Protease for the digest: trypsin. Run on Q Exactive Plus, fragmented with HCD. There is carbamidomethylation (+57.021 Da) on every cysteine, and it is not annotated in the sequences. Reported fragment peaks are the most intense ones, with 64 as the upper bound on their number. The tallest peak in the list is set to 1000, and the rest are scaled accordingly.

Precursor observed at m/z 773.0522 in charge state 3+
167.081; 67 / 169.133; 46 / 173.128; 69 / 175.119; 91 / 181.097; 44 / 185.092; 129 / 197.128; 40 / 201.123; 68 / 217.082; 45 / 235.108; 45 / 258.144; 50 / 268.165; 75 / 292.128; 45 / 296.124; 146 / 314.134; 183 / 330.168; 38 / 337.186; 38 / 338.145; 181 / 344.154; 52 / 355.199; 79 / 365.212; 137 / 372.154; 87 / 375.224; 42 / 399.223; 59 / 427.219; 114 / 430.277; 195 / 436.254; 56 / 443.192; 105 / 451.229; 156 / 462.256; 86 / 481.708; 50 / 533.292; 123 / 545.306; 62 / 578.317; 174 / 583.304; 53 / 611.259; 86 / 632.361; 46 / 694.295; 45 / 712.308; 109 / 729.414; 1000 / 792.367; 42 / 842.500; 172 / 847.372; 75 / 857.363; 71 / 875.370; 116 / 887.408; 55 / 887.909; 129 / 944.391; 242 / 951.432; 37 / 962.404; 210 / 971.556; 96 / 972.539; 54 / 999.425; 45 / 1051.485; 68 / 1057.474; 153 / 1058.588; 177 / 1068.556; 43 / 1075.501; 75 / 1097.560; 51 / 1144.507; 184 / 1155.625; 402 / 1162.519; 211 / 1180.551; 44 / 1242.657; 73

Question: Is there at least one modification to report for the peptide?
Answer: Nope.

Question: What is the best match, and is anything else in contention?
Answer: AEHICTYSLSPSELPVASVEK [secure]

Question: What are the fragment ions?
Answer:
167.081 → internal SP-18
169.133 → internal PV-28
173.128 → internal SL-28
185.092 → internal SP
197.128 → internal PV
201.123 → internal SL
217.082 → internal SE
258.144 → y2-18
268.165 → internal PVA
296.124 → internal PSE-18
314.134 → internal PSE
330.168 → internal SEL
338.145 → b3
355.199 → internal PVAS
365.212 → y7^2
375.224 → y3
427.219 → internal PSEL
451.229 → b4
462.256 → y4
481.708 → b8^2
533.292 → y5
578.317 → y11^2
611.259 → b5
632.361 → y6
694.295 → b6-18
712.308 → b6
729.414 → y7
842.500 → y8
847.372 → a7
857.363 → b7-18
875.370 → b7
944.391 → b8-18
962.404 → b8
1057.474 → b9-18
1144.507 → b10-18
1155.625 → y11
1162.519 → b10
1242.657 → y12

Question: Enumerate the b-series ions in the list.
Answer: b3, b4, b5, b6, b7, b8 and b10.